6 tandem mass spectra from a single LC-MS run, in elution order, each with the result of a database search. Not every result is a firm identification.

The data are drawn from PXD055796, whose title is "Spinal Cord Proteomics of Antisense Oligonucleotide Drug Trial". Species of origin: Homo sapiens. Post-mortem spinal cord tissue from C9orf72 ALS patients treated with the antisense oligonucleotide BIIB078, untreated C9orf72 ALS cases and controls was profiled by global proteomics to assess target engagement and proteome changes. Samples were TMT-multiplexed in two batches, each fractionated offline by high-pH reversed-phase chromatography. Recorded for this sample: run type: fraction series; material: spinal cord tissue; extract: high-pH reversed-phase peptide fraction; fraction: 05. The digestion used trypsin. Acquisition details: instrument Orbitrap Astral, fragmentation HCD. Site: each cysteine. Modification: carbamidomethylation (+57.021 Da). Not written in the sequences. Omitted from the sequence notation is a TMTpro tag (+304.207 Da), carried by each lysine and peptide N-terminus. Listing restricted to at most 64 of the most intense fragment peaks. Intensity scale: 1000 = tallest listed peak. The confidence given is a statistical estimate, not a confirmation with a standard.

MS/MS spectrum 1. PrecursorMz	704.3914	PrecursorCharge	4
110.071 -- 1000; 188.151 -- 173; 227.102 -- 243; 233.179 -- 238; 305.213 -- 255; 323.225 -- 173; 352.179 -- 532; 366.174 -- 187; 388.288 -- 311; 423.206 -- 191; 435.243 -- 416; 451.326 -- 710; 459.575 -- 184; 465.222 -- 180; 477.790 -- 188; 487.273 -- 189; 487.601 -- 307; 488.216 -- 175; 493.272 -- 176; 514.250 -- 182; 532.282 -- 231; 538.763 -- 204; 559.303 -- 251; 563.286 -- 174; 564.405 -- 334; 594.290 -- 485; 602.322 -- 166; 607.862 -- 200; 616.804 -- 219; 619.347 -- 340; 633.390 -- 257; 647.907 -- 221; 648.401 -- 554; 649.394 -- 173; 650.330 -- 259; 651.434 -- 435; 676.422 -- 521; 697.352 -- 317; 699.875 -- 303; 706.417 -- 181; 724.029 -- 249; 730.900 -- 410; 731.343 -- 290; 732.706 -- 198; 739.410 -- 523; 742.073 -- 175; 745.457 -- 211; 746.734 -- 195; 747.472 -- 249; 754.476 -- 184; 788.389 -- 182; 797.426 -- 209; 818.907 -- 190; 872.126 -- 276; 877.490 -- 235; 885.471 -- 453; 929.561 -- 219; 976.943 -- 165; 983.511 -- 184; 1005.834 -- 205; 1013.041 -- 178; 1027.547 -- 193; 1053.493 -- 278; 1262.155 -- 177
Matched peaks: 110.071 is H immonium; 305.213 is tag ion; 366.174 is b3^2; 423.206 is b4^2; 451.326 is y1; 488.216 is PEFN internal; 493.272 is b7^3; 514.250 is b6-H2O^2; 564.405 is y2; 594.290 is b2; 651.434 is y3; 699.875 is prec-NH3^4; 730.900 is b7-NH3^2; 731.343 is b3; 739.410 is b7^2; 747.472 is NLSK internal
Candidate: CEHNLSKPEFNPTSIK as its M+1 isotope
Assignment confidence: fair
Close rivals: -

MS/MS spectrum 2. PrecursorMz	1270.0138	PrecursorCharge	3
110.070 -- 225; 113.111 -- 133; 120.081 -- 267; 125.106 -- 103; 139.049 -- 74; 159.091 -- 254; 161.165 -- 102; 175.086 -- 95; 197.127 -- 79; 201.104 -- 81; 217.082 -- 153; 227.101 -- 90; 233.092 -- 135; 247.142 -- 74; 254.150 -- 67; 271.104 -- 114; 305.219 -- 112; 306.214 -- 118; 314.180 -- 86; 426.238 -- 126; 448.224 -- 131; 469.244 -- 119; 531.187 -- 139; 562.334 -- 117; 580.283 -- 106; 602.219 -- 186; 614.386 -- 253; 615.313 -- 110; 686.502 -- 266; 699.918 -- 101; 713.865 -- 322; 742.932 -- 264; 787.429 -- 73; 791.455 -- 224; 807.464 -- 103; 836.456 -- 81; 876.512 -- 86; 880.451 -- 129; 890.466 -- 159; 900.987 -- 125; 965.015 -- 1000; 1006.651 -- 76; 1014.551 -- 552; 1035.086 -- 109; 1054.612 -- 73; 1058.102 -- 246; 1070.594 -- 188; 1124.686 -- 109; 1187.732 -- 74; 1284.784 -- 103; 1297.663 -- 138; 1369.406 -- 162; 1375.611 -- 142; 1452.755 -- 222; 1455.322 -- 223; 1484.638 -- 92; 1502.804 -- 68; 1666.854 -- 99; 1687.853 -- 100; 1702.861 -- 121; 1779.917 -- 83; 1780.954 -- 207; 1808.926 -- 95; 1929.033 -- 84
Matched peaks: 120.081 is F immonium; 531.187 is PSCAD internal; 614.386 is y2; 699.918 is b8^2; 876.512 is y4; 890.466 is y12^2; 900.987 is b12^2; 965.015 is b14^2; 1014.551 is b15^2; 1187.732 is b6; 1284.784 is b7; 1666.854 is y11; 1779.917 is y12; 1929.033 is b14
Candidate: AQGPPKPNTDEGGAVLPSCADLFVYYK as its M+1 isotope
Assignment confidence: good
Close rivals: -

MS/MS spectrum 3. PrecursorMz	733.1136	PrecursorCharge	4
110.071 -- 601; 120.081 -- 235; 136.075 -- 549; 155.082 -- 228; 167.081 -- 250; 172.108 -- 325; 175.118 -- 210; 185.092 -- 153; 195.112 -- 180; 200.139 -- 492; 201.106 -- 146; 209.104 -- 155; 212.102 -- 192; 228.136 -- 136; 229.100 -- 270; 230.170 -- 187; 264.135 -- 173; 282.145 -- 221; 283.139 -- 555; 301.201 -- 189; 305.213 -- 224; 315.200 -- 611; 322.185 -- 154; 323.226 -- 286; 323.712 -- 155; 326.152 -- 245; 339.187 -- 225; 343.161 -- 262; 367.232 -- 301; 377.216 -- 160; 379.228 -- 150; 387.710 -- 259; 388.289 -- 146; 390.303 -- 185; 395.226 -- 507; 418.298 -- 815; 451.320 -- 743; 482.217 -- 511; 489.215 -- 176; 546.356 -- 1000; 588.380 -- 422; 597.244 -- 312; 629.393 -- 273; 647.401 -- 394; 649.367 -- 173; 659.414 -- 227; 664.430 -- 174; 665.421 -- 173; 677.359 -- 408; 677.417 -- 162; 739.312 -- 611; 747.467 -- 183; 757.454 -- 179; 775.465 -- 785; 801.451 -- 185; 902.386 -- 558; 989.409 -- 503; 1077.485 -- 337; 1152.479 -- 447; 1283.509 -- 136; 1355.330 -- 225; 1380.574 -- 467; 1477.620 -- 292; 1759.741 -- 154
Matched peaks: 120.081 is F immonium; 136.075 is Y immonium; 155.082 is PG internal; 167.081 is PS-H2O internal; 175.118 is y1; 185.092 is PS internal; 195.112 is PP internal; 201.106 is PM-CO internal; 229.100 is PM internal; 264.135 is PPS-H2O internal; 282.145 is PPS internal; 283.139 is PGQ internal; 305.213 is tag ion; 322.185 is y2; 326.152 is PPM internal; 390.303 is a1; 395.226 is PPSL internal; 418.298 is b1; 482.217 is y3; 489.215 is PPMY internal; 546.356 is b2; 597.244 is y4; 629.393 is b3-H2O; 647.401 is b3; 739.312 is y12^2; 747.467 is a4; 757.454 is b4-H2O; 775.465 is b4; 902.386 is y7; 989.409 is y8; 1077.485 is y19^2; 1152.479 is y9; 1283.509 is y10; 1380.574 is y11; 1477.620 is y12; 1759.741 is y15
Candidate: LQTQPPSLPGQPPMYSGTFDCFR as its M+1 isotope
Assignment confidence: firm
Close rivals: -

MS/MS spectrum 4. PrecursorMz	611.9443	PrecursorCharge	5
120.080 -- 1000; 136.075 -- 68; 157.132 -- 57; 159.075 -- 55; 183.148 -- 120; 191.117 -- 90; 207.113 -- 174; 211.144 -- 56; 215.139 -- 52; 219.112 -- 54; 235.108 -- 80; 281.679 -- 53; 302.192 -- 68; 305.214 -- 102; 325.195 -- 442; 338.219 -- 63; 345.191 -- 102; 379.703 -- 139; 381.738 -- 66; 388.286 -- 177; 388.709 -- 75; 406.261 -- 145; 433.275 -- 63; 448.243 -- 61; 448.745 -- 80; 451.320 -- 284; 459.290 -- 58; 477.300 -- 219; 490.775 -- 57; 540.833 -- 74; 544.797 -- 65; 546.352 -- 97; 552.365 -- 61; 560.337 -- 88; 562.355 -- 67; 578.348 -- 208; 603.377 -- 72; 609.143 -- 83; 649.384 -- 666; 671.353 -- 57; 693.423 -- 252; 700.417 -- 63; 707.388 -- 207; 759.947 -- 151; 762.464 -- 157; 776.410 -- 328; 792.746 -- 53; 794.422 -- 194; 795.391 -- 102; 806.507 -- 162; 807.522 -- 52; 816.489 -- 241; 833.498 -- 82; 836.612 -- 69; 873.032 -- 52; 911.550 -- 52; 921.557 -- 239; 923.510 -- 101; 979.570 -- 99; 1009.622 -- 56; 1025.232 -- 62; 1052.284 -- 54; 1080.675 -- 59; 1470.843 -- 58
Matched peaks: 120.080 is F immonium; 136.075 is Y immonium; 159.075 is AS internal; 183.148 is PI-CO internal; 191.117 is FA-CO internal; 207.113 is SF-CO internal; 211.144 is PI internal; 219.112 is FA internal; 235.108 is SF internal; 305.214 is tag ion; 325.195 is y3^2; 381.738 is y4^2; 406.261 is b1; 451.320 is y1; 459.290 is b2-H2O; 477.300 is b2; 552.365 is y2; 560.337 is b3-H2O; 578.348 is b3; 649.384 is y3; 707.388 is b4; 759.947 is y11^2; 762.464 is y4; 776.410 is b5-H2O; 794.422 is b5; 816.489 is y12^2; 833.498 is y5; 873.032 is y13^2; 921.557 is y14^2
Candidate: TATESFASDPILYRPVAVALD(-h2o)TK
Assignment confidence: good
Close rivals: TATESFASDPILYRPVAVALDT(-h2o)K (speculative)
Same sequence; the site is what is uncertain.

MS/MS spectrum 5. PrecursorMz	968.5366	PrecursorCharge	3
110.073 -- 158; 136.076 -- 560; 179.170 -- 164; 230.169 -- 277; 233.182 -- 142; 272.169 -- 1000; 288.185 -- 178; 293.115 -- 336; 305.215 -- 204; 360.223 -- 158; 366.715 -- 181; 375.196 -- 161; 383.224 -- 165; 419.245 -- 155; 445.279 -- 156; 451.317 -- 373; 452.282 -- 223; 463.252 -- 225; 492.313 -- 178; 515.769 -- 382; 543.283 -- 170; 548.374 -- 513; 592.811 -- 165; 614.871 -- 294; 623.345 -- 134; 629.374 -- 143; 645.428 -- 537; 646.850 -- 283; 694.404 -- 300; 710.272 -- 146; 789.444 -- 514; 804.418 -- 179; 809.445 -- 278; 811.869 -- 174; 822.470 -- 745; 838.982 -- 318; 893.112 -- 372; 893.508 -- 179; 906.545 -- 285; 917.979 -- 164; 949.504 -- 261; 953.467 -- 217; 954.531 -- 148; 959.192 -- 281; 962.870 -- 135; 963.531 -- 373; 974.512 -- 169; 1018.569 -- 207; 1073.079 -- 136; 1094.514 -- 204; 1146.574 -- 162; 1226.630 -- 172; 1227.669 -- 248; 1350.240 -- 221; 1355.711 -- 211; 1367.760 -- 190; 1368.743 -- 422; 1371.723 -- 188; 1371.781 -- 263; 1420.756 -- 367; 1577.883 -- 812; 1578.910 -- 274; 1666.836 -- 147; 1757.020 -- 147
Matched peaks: 136.076 is Y immonium; 305.215 is tag ion; 451.317 is y1; 452.282 is b1; 548.374 is y2; 645.428 is y3; 694.404 is b3; 789.444 is y12^2; 822.470 is b5; 838.982 is y13^2; 962.870 is prec-NH3^3; 1227.669 is b8; 1367.760 is y10; 1577.883 is y12
Candidate: FLEAGIYEVPIIITDSGNPPK and a sodium ion in place of a proton (+21.982 Da), position not fixed by the fragments
Assignment confidence: tentative
Close rivals: -

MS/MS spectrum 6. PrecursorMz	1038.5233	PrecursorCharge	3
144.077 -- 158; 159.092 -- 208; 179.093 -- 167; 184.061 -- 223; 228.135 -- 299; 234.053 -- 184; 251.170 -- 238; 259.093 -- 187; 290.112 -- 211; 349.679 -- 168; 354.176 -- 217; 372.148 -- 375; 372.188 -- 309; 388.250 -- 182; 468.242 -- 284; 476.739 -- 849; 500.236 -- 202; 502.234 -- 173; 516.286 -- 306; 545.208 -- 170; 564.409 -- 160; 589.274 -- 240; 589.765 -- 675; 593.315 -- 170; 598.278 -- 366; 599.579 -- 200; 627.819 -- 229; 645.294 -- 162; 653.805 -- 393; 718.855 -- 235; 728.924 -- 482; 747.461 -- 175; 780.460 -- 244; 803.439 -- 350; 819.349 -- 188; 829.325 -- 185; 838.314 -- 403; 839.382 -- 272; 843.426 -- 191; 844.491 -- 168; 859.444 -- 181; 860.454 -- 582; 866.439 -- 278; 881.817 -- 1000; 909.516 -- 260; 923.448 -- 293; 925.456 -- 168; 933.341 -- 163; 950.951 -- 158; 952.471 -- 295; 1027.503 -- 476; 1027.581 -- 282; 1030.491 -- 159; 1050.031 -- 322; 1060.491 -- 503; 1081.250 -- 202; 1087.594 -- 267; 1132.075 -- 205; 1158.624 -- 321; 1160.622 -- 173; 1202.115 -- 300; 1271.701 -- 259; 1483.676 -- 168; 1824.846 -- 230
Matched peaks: 516.286 is y4; 803.439 is y7; 839.382 is b5; 843.426 is y8-NH3; 860.454 is y8; 952.471 is b6; 1087.594 is y10; 1158.624 is y11; 1271.701 is y12; 1824.846 is b13-NH3
Candidate: M(ox)GSENLNEQLEEFLANIGTSVQNVR as its M+1 isotope
Assignment confidence: good
Close rivals: -